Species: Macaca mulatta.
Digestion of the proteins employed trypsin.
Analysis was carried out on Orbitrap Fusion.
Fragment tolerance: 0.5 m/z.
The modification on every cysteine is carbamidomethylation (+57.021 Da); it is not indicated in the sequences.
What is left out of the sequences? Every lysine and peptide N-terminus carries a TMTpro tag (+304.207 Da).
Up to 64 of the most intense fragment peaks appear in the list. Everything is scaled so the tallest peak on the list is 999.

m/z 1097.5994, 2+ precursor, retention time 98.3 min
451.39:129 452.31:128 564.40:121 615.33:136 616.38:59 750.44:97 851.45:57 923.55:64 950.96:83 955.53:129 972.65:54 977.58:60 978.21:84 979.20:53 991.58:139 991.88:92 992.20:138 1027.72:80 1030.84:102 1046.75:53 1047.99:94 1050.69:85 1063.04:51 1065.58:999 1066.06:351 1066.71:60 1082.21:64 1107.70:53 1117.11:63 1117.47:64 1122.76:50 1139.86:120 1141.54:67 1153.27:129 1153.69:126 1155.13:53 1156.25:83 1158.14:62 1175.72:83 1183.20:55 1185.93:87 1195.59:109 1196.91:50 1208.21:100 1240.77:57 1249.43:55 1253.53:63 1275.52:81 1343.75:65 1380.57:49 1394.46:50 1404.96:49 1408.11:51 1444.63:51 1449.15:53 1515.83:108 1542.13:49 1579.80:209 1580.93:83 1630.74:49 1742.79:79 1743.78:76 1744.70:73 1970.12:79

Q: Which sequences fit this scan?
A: FYPQDM(ox)QLTWLK
Conf.: secure

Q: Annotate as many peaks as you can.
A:
1579.80	y10
615.33	b2
451.39	y1
955.53	b5
452.31	b1
564.40	y2
750.44	y3
1580.93	y10 iso1
1742.79	y11
1343.75	b8
616.38	b2 iso1
851.45	y4
1444.63	b9
1630.74	b10